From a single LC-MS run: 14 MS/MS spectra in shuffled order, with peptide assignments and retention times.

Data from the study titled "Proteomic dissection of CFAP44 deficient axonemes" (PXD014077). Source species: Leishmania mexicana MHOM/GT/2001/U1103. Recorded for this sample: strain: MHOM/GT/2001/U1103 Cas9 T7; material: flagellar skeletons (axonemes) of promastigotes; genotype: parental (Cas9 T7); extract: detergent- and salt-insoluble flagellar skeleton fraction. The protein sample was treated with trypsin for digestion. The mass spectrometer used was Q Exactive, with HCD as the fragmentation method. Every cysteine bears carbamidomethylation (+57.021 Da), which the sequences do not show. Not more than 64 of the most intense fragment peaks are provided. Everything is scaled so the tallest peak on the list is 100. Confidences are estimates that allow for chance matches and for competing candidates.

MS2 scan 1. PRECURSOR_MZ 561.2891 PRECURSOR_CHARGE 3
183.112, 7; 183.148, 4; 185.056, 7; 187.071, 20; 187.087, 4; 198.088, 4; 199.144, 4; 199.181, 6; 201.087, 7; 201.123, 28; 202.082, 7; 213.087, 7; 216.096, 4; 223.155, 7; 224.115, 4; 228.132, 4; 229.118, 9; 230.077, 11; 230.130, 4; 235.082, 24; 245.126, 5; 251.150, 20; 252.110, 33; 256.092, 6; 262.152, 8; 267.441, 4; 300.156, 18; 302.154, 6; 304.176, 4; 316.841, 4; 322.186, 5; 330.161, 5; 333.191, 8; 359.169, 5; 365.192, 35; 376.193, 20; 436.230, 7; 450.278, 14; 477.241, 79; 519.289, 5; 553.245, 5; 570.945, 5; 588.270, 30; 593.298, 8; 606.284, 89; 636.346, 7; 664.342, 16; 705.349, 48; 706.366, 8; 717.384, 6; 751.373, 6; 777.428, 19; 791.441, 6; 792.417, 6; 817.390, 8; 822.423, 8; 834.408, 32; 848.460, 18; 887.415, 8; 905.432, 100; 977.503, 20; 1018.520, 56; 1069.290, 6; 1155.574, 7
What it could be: {"ADLLNHLAEVETNSR": 0.99}
Fragment matches: 262.152 [y2] | 376.193 [y3] | 477.241 [y4] | 606.284 [y5] | 705.349 [y6] | 905.432 [y8] | 1018.520 [y9] | 1155.574 [y10] | 187.071 [b2] | 300.156 [b3] | 664.342 [b6] | 777.428 [b7] | 848.460 [b8] | 977.503 [b9] | 245.126 [y2-NH3] | 359.169 [y3-NH3] | 588.270 [y5-H2O] | 887.415 [y8-H2O] | 636.346 [a6] | 198.088 [internal-TN-H2O] | 201.087 [internal-AE] | 201.123 [internal-DL-CO] | 202.082 [internal-NS] | 216.096 [internal-TN] | 223.155 [internal-HL-CO] | 224.115 [internal-NH-CO] | 229.118 [internal-DL] | 251.150 [internal-HL] | 252.110 [internal-NH] | 322.186 [internal-HLA] | 365.192 [internal-LNH] | 436.230 [internal-NHLA]
Eluted at 48.5 min

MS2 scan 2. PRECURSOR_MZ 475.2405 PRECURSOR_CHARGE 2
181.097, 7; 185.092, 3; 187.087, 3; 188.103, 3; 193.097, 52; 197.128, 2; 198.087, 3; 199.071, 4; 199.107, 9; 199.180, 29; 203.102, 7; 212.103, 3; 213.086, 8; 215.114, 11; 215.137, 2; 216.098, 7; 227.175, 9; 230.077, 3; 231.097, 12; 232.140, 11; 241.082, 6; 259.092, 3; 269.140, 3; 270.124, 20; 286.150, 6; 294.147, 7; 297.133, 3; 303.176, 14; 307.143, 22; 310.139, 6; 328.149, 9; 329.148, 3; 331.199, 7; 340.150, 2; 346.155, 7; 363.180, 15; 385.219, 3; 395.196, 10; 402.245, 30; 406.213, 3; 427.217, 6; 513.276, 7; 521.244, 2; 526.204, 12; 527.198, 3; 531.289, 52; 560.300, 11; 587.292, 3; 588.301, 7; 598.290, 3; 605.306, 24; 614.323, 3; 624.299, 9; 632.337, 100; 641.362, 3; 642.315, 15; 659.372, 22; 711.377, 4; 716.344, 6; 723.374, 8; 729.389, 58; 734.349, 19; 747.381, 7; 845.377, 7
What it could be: {"GYPTEVAGR": 0.99}
Fragment matches: 232.140 [y2] | 303.176 [y3] | 402.245 [y4] | 531.289 [y5] | 632.337 [y6] | 729.389 [y7] | 215.114 [y2-NH3] | 286.150 [y3-NH3] | 385.219 [y4-NH3] | 513.276 [y5-H2O] | 614.323 [y6-H2O] | 711.377 [y7-H2O] | 193.097 [a2] | 181.097 [internal-PT-H2O] | 199.107 [internal-PT] | 203.102 [internal-TE-CO] | 213.086 [internal-TE-H2O] | 231.097 [internal-TE] | 310.139 [internal-PTE-H2O] | 328.149 [internal-PTE] | 427.217 [internal-PTEV]
Eluted at 23.1 min

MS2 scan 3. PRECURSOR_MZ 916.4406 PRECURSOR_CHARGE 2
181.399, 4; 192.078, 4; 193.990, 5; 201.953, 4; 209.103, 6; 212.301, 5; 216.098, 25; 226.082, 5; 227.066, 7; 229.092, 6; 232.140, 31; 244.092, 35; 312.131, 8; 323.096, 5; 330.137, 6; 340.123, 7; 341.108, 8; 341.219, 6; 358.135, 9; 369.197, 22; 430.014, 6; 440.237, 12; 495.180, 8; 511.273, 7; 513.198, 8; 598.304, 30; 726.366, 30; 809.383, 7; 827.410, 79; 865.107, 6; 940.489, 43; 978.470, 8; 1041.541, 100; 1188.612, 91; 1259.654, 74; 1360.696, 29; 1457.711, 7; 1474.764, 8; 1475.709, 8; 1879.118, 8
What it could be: {"NENNTAFTITQSAAHGR": 0.99}
Fragment matches: 232.140 [y2] | 369.197 [y3] | 440.237 [y4] | 511.273 [y5] | 598.304 [y6] | 726.366 [y7] | 827.410 [y8] | 940.489 [y9] | 1041.541 [y10] | 1188.612 [y11] | 1259.654 [y12] | 1360.696 [y13] | 244.092 [b2] | 358.135 [b3] | 1457.711 [y14-NH3] | 226.082 [b2-H2O] | 227.066 [b2-NH3] | 340.123 [b3-H2O] | 341.108 [b3-NH3] | 216.098 [a2] | 330.137 [a3] | 209.103 [internal-AH] | 229.092 [internal-NN]
Eluted at 33.1 min

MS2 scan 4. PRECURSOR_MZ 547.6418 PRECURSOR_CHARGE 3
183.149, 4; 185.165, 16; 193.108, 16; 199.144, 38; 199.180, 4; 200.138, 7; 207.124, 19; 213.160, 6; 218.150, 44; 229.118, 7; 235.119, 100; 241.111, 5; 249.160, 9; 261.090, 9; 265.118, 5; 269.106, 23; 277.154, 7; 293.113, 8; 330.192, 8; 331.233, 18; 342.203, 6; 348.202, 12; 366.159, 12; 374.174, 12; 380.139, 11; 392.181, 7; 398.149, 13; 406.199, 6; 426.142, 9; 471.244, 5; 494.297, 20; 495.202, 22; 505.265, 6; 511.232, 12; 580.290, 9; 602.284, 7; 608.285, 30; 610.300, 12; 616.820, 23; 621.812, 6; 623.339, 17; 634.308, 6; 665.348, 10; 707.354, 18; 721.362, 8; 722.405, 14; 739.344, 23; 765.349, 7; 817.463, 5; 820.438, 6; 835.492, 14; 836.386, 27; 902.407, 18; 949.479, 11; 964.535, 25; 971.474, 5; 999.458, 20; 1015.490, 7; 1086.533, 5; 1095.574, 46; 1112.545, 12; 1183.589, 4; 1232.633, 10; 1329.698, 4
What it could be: {"VVIPHMELVEYLAK": 0.99}
Fragment matches: 218.150 [y2] | 331.233 [y3] | 494.297 [y4] | 623.339 [y5] | 722.405 [y6] | 835.492 [y7] | 964.535 [y8] | 1095.574 [y9] | 1232.633 [y10] | 616.820 [y10(2+)] | 1329.698 [y11] | 665.348 [y11(2+)] | 199.144 [b2] | 200.138 [y2-H2O] | 330.192 [b6-H2O(2+)] | 342.203 [internal-ELV] | 348.202 [internal-IPH] | 366.159 [internal-PHM] | 374.174 [internal-MEL] | 380.139 [internal-HME-H2O] | 392.181 [internal-VEY] | 398.149 [internal-HME] | 406.199 [internal-EYL] | 471.244 [internal-ELVE] | 495.202 [internal-PHME] | 505.265 [internal-LVEY] | 511.232 [internal-HMEL] | 608.285 [internal-PHMEL] | 707.354 [internal-PHMELV]
Eluted at 65.7 min

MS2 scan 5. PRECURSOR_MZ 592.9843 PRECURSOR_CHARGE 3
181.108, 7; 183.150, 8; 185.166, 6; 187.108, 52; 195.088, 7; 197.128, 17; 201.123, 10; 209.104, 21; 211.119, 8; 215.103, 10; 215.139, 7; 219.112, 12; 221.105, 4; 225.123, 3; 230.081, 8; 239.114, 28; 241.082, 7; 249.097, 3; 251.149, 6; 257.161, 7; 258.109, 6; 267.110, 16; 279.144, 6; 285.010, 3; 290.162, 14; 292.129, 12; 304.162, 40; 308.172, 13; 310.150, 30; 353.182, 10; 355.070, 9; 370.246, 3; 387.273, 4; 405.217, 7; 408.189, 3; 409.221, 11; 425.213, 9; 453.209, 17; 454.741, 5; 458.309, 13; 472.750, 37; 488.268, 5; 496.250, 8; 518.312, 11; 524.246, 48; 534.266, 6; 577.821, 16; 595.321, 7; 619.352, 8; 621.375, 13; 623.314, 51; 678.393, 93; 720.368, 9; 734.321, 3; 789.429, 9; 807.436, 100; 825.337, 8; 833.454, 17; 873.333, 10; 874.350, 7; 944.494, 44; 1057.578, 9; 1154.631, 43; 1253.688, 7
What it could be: {"DVTHAVPIHEGYALVR": 0.99}
Fragment matches: 387.273 [y3] | 458.309 [y4] | 621.375 [y5] | 678.393 [y6] | 807.436 [y7] | 944.494 [y8] | 472.750 [y8(2+)] | 1057.578 [y9] | 1154.631 [y10] | 577.821 [y10(2+)] | 215.103 [b2] | 453.209 [b4] | 524.246 [b5] | 623.314 [b6] | 720.368 [b7] | 833.454 [b8] | 257.161 [y2-NH3] | 370.246 [y3-NH3] | 789.429 [y7-H2O] | 187.108 [a2] | 425.213 [a4] | 496.250 [a5] | 595.321 [a6] | 181.108 [internal-HA-CO] | 197.128 [internal-VP] | 201.123 [internal-VT] | 209.104 [internal-HA] | 211.119 [internal-TH-CO] | 221.105 [internal-TH-H2O] | 239.114 [internal-TH] | 249.097 [internal-HE-H2O] | 251.149 [internal-IH] | 267.110 [internal-HE] | 292.129 [internal-GYA] | 308.172 [internal-HAV] | 310.150 [internal-THA] | 409.221 [internal-VTHA] | 534.266 [internal-PIHEG]
Eluted at 42.7 min

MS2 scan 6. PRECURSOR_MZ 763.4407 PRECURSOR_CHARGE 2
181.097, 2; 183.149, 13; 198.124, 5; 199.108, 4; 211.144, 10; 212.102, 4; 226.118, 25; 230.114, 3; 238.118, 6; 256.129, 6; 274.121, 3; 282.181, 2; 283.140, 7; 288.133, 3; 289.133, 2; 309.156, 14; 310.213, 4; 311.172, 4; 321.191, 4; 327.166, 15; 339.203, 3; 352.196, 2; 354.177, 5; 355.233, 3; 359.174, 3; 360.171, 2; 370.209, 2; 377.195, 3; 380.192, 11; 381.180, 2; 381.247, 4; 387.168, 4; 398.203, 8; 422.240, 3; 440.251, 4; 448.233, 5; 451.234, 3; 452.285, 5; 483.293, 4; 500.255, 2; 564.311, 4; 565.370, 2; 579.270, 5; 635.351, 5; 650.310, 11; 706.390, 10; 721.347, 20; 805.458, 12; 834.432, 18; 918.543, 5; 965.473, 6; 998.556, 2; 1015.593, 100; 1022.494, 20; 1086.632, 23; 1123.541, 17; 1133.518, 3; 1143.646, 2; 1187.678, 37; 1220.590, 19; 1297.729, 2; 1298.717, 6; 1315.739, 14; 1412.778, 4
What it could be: {"IPQTAPIVAALFER": 0.99}
Fragment matches: 451.234 [y3] | 564.311 [y4] | 635.351 [y5] | 706.390 [y6] | 805.458 [y7] | 918.543 [y8] | 1015.593 [y9] | 1086.632 [y10] | 1187.678 [y11] | 1315.739 [y12] | 211.144 [b2] | 339.203 [b3] | 440.251 [b4] | 1297.729 [y12-H2O] | 1298.717 [y12-NH3] | 321.191 [b3-H2O] | 422.240 [b4-H2O] | 183.149 [a2] | 198.124 [internal-PQ-CO] | 212.102 [internal-QT-H2O] | 226.118 [internal-PQ] | 230.114 [internal-QT] | 282.181 [internal-API] | 309.156 [internal-PQT-H2O] | 310.213 [internal-PIV] | 327.166 [internal-PQT] | 355.233 [internal-IVAA] | 381.247 [internal-APIV] | 398.203 [internal-PQTA] | 452.285 [internal-PIVAA] | 565.370 [internal-PIVAAL]
Probable co-eluting peptide: GTFPTGMLAAMAAMR (2+, m/z 763.37): 377.195 [y3] | 448.233 [y4] | 579.270 [y5] | 650.310 [y6] | 721.347 [y7] | 834.432 [y8] | 965.473 [y9] | 1022.494 [y10] | 1123.541 [y11] | 1220.590 [y12]
Eluted at 72.6 min

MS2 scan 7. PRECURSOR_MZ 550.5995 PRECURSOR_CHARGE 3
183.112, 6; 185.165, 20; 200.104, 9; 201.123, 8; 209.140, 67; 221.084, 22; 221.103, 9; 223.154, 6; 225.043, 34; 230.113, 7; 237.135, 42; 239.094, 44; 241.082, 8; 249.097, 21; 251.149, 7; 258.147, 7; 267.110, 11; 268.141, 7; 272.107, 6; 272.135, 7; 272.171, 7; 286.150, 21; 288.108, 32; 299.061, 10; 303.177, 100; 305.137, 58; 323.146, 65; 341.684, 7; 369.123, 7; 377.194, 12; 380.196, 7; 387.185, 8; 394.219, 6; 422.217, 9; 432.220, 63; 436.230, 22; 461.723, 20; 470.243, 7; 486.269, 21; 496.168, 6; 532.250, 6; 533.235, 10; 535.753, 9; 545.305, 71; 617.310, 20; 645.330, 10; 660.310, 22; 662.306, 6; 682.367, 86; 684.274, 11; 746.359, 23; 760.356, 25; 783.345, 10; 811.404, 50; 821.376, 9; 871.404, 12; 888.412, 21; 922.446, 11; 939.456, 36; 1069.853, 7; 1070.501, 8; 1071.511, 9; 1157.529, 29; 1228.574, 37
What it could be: {"GQHVASMQEHIEQR": 0.99}
Fragment matches: 303.177 [y2] | 432.220 [y3] | 545.305 [y4] | 682.367 [y5] | 341.684 [y5(2+)] | 811.404 [y6] | 939.456 [y7] | 470.243 [y7(2+)] | 1070.501 [y8] | 535.753 [y8(2+)] | 1157.529 [y9] | 1228.574 [y10] | 323.146 [b3] | 422.217 [b4] | 286.150 [y2-NH3] | 922.446 [y7-NH3] | 461.723 [y7-NH3(2+)] | 305.137 [b3-H2O] | 821.376 [b8-H2O] | 394.219 [a4] | 209.140 [internal-HV-CO] | 223.154 [internal-HI-CO] | 237.135 [internal-HV] | 249.097 [internal-EH-H2O] | 251.149 [internal-HI] | 258.147 [internal-VAS] | 267.110 [internal-EH] | 380.196 [internal-EHI] | 436.230 [internal-QHVA] | 1071.511 [y8 M+1]
Eluted at 18.9 min

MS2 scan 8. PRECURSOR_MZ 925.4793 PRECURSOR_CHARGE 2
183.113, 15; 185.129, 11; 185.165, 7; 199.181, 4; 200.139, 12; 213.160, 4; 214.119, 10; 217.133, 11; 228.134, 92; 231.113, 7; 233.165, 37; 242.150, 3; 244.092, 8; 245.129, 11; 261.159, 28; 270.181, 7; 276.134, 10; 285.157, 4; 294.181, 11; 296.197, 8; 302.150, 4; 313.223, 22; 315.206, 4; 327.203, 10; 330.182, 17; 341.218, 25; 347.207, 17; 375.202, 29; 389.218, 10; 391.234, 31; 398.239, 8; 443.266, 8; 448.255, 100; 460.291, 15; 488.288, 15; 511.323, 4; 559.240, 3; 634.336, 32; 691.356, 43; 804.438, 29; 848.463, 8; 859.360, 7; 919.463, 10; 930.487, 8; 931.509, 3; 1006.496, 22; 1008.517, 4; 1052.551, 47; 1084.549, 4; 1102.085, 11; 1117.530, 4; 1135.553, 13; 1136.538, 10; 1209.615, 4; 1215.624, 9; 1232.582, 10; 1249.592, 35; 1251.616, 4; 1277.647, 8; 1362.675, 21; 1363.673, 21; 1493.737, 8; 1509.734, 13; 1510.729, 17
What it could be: {"AGVIFINESDLGWGPFK": 0.99}
Fragment matches: 294.181 [y2] | 391.234 [y3] | 448.255 [y4] | 634.336 [y5] | 691.356 [y6] | 804.438 [y7] | 919.463 [y8] | 1006.496 [y9] | 1135.553 [y10] | 1249.592 [y11] | 1362.675 [y12] | 1509.734 [y13] | 228.134 [b3] | 341.218 [b4] | 488.288 [b5] | 1117.530 [y10-H2O] | 200.139 [a3] | 313.223 [a4] | 460.291 [a5] | 185.165 [internal-VI-CO] | 213.160 [internal-VI] | 217.133 [internal-PF-CO] | 233.165 [internal-IF-CO] | 244.092 [internal-NE] | 245.129 [internal-PF] | 261.159 [internal-IF] | 270.181 [internal-GVI] | 302.150 [internal-GPF] | 375.202 [internal-FIN] | 1363.673 [y12 M+1] | 1510.729 [y13 M+1]
Eluted at 72.6 min

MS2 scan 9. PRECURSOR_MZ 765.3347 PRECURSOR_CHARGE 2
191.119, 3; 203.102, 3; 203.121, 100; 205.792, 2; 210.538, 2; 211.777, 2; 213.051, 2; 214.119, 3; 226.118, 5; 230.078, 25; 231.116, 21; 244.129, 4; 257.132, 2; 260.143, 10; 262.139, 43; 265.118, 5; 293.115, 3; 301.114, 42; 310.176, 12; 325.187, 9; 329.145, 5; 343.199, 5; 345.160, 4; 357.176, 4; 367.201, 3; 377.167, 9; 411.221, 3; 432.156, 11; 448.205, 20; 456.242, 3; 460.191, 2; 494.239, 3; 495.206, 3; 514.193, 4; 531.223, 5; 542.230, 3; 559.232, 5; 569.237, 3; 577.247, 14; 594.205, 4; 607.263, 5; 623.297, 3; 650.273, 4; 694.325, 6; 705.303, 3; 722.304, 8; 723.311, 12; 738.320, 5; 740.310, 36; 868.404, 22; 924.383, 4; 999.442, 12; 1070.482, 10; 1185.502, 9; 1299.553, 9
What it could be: {"MVNDAMKYEADDK": 0.99}
Fragment matches: 262.139 [y2] | 377.167 [y3] | 448.205 [y4] | 577.247 [y5] | 740.310 [y6] | 868.404 [y7] | 999.442 [y8] | 1070.482 [y9] | 1185.502 [y10] | 1299.553 [y11] | 231.116 [b2] | 345.160 [b3] | 460.191 [b4] | 531.223 [b5] | 244.129 [y2-H2O] | 559.232 [y5-H2O] | 722.304 [y6-H2O] | 514.193 [b5-NH3] | 203.121 [a2] | 214.119 [internal-VN] | 230.078 [internal-ND] | 260.143 [internal-MK] | 265.118 [internal-YE-CO] | 293.115 [internal-YE] | 301.114 [internal-NDA] | 329.145 [internal-VND] | 432.156 [internal-NDAM]
Eluted at 25.1 min

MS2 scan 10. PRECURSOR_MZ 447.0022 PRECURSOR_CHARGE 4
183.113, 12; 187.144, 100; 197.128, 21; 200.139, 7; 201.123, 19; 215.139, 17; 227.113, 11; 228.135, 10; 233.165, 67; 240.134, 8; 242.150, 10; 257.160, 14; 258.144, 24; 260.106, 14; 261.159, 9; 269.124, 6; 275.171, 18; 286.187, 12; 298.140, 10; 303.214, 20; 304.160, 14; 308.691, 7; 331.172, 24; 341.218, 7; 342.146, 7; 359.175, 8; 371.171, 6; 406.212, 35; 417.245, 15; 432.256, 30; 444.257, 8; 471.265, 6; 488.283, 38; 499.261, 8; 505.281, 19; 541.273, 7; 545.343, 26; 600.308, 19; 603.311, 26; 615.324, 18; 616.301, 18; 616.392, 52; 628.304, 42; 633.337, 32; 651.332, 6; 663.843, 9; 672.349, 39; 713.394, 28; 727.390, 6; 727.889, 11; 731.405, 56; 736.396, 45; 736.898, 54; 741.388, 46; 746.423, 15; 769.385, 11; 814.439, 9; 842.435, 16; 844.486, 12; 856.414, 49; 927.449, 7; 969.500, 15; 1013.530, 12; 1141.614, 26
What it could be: {"VTLSSRPAEIDALERK": 0.99}
Fragment matches: 303.214 [y2] | 432.256 [y3] | 545.343 [y4] | 308.691 [y5(2+)] | 731.405 [y6] | 844.486 [y7] | 1141.614 [y10] | 736.396 [y13(2+)] | 201.123 [b2] | 286.187 [y2-NH3] | 713.394 [y6-H2O] | 727.390 [y13-H2O(2+)] | 727.889 [y13-NH3(2+)] | 183.113 [b2-H2O] | 298.140 [internal-PAE] | 331.172 [internal-SSR] | 444.257 [internal-LSSR] | 736.898 [y13(2+) M+1]
Eluted at 37.0 min

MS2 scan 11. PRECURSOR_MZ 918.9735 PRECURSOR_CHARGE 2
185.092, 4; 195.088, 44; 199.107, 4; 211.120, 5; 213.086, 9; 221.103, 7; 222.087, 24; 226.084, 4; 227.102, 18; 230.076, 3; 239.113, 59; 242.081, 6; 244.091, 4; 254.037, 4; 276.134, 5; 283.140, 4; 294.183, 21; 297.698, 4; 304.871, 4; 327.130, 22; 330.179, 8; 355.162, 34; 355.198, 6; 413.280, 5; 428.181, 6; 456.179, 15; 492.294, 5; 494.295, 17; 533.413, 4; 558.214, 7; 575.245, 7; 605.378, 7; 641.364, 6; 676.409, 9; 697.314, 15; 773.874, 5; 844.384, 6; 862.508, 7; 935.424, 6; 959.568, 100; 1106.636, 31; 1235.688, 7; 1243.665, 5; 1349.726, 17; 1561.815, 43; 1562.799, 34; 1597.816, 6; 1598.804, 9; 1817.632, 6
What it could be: {"FQPDNEFPSVALFLGR": 0.99}
Fragment matches: 492.294 [y4] | 605.378 [y5] | 676.409 [y6] | 862.508 [y8] | 959.568 [y9] | 1106.636 [y10] | 1235.688 [y11] | 1349.726 [y12] | 1561.815 [y14] | 276.134 [b2] | 327.130 [internal-PDN] | 355.198 [internal-PSVA]
Eluted at 72.7 min

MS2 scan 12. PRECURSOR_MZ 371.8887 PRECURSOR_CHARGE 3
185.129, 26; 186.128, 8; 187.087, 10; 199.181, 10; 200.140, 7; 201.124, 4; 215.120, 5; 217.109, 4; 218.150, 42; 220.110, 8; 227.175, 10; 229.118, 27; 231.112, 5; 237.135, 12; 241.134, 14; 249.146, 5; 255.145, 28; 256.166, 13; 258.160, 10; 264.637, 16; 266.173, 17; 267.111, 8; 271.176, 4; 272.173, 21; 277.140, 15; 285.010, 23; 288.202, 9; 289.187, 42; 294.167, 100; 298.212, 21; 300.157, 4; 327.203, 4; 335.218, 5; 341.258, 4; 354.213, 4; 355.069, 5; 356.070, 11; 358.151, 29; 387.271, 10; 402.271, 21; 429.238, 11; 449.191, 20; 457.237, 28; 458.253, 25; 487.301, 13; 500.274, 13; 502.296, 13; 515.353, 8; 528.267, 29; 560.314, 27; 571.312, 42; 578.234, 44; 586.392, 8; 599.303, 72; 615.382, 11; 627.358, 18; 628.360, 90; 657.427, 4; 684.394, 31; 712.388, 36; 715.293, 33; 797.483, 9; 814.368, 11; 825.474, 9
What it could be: {"RHYAALLAAK": 0.99}
Fragment matches: 218.150 [y2] | 289.187 [y3] | 402.271 [y4] | 515.353 [y5] | 586.392 [y6] | 657.427 [y7] | 294.167 [b2] | 229.118 [b3(2+)] | 528.267 [b4] | 264.637 [b4(2+)] | 599.303 [b5] | 300.157 [b5(2+)] | 712.388 [b6] | 825.474 [b7] | 200.140 [y2-H2O] | 201.124 [y2-NH3] | 271.176 [y3-H2O] | 277.140 [b2-NH3] | 220.110 [b3-H2O(2+)] | 266.173 [a2] | 429.238 [a3] | 500.274 [a4] | 571.312 [a5] | 684.394 [a6] | 797.483 [a7] | 185.129 [internal-AL] | 199.181 [internal-LL-CO] | 227.175 [internal-LL] | 256.166 [internal-AAL] | 298.212 [internal-ALL]
Probable co-eluting peptide: LWVHECNR (3+, m/z 371.85): 449.191 [y3] | 578.234 [y4] | 715.293 [y5] | 814.368 [y6]
Eluted at 23.8 min

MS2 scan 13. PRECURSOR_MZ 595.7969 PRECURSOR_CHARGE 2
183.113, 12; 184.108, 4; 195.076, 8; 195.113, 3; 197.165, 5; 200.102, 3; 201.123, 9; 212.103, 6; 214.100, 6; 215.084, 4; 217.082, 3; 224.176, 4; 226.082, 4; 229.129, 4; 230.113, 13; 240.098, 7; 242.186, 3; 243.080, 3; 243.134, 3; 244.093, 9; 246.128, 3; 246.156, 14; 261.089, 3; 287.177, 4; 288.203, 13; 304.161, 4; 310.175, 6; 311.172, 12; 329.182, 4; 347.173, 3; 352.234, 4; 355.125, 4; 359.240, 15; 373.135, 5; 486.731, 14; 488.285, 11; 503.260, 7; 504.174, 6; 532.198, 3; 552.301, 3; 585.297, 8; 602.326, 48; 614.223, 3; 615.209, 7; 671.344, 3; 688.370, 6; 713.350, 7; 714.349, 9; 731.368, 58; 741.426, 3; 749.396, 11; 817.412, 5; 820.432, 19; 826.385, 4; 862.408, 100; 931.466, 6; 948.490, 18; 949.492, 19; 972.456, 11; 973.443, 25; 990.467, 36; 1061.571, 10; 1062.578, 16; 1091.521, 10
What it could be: {"VTQMENELAR": 0.99}
Fragment matches: 246.156 [y2] | 359.240 [y3] | 488.285 [y4] | 602.326 [y5] | 731.368 [y6] | 862.408 [y7] | 990.467 [y8] | 1091.521 [y9] | 201.123 [b2] | 329.182 [b3] | 229.129 [y2-NH3] | 585.297 [y5-NH3] | 972.456 [y8-H2O] | 973.443 [y8-NH3] | 486.731 [y8-H2O(2+)] | 183.113 [b2-H2O] | 311.172 [b3-H2O] | 212.103 [internal-TQ-H2O] | 226.082 [internal-EN-H2O] | 230.113 [internal-TQ] | 243.080 [internal-ME-H2O] | 243.134 [internal-EL] | 244.093 [internal-EN] | 261.089 [internal-ME] | 355.125 [internal-ENE-H2O] | 373.135 [internal-ENE] | 504.174 [internal-MENE]
Eluted at 28.2 min

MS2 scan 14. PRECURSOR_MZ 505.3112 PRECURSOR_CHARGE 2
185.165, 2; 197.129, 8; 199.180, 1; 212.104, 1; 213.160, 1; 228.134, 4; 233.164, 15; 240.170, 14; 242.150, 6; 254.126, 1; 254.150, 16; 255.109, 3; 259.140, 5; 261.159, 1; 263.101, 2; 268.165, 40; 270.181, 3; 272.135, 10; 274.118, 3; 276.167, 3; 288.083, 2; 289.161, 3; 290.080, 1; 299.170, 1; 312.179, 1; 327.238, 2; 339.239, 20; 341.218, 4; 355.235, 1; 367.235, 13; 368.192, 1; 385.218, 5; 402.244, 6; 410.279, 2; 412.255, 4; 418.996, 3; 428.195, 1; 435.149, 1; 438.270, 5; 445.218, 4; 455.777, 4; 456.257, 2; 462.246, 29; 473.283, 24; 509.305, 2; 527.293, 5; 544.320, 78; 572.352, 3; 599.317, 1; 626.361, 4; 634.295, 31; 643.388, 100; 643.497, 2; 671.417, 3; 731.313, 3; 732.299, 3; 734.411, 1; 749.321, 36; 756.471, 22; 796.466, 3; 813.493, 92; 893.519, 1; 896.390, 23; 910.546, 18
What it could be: {"VPGIVAAINR": 0.99}
Fragment matches: 289.161 [y2] | 402.244 [y3] | 473.283 [y4] | 544.320 [y5] | 643.388 [y6] | 756.471 [y7] | 813.493 [y8] | 910.546 [y9] | 455.777 [y9(2+)] | 197.129 [b2] | 254.150 [b3] | 367.235 [b4] | 272.135 [y2-NH3] | 385.218 [y3-NH3] | 456.257 [y4-NH3] | 527.293 [y5-NH3] | 626.361 [y6-NH3] | 796.466 [y8-NH3] | 893.519 [y9-NH3] | 339.239 [a4] | 185.165 [internal-IV-CO] | 213.160 [internal-IV] | 228.134 [internal-IN] | 242.150 [internal-VAA] | 268.165 [internal-PGI] | 270.181 [internal-GIV] | 299.170 [internal-AIN] | 341.218 [internal-GIVA] | 355.235 [internal-IVAA] | 438.270 [internal-PGIVA] | 509.305 [internal-PGIVAA]
Eluted at 44.5 min